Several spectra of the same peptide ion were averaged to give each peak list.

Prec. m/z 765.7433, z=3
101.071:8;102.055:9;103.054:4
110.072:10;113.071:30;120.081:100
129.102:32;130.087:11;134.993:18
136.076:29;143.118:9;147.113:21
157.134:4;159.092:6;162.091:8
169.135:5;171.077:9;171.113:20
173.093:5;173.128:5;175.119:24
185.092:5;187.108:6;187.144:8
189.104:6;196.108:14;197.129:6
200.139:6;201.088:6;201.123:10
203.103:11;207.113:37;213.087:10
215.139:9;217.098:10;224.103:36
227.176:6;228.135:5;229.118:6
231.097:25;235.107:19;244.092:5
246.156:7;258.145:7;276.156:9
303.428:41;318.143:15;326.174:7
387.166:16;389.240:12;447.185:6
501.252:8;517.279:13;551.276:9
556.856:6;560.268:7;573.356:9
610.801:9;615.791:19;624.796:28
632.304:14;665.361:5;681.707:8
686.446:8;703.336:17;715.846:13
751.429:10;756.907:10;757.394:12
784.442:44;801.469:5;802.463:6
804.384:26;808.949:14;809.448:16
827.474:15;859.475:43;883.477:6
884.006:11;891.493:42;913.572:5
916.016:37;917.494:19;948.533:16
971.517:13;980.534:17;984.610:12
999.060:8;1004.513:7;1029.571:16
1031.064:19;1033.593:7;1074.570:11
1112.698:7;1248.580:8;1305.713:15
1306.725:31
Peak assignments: 101.071 imm Q; 102.055 imm E; 120.081 imm F; 129.102 y1-18; 130.087 y1-17; 147.113 y1; 207.113 a2; 217.098 b2-18; 235.107 b2; 258.145 y2-18; 276.156 y2; 318.143 b3-18; 389.240 y3; 447.185 b4-18; 556.856 y10^2+; 560.268 b5-18; 573.356 y5; 686.446 y6; 751.429 y13^2+; 808.949 y14^2+; 809.448 y14^2+ 13C; 827.474 y15-64^2+; 859.475 y15^2+; 884.006 y16-64^2+; 913.572 y8; 916.016 y16^2+; 948.533 y17-64^2+; 980.534 y17^2+; 984.610 y9; 999.060 y18-64^2+; 1031.064 y18^2+; 1074.570 y19^2+; 1112.698 y10
Best hit: FSTELTDEM(ox)IKAQVLALLEK
Conf.: almost certain
Mods: oxidation on M9 | Formula: C102H171N23O34S | Monoisotopic mass: 2294.2080 Da | Backbone bonds with an ion: 15 of 19 | Organism: Escherichia coli

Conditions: Taxonomy: Escherichia coli. MS2 fragmentation method: HCD.